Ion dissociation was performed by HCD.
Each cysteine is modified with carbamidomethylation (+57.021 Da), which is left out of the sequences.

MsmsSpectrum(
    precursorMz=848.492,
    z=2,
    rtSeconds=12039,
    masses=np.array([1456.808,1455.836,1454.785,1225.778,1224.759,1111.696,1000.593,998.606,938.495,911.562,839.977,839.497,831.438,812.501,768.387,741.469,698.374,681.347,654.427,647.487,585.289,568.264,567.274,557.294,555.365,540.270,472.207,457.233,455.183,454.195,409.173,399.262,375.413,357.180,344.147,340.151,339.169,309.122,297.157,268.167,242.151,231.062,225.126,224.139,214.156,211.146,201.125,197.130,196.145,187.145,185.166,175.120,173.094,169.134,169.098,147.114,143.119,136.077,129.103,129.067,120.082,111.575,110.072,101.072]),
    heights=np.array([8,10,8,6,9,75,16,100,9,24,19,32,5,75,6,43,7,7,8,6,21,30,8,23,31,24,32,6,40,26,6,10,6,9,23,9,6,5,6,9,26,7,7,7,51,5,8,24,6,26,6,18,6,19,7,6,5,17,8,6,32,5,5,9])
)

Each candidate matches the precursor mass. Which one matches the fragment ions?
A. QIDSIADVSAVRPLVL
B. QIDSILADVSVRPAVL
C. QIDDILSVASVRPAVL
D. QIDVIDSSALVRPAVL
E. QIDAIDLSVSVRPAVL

Candidate C. Matching b and y ions: 3 for A, 7 for B, 14 for C, 5 for D and 6 for E.

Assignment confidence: very high, 99%
Labelled peaks:
- 101.072: a1
- 169.098: int. PA
- 201.125: int. LS
- 214.156: a2
- 224.139: b2-H2O
- 225.126: b2-NH3
- 231.062: int. DD
- 242.151: b2
- 268.167: int. PAV
- 339.169: b3-H2O
- 340.151: b3-NH3
- 344.147: int. IDD
- 357.180: b3
- 399.262: y4
- 454.195: b4-H2O
- 455.183: b4-NH3
- 457.233: int. IDDI
- 472.207: b4
- 555.365: y5
- 557.294: a5
- 567.274: b5-H2O
- 568.264: b5-NH3
- 585.289: b5
- 654.427: y6
- 681.347: b6-NH3
- 698.374: b6
- 741.469: y7
- 768.387: b7-NH3
- 812.501: y8
- 839.497: precursor-H2O 2+
- 839.977: precursor-NH3 2+
- 911.562: y9
- 938.495: b9-NH3
- 998.606: y10
- 1111.696: y11
- 1224.759: y12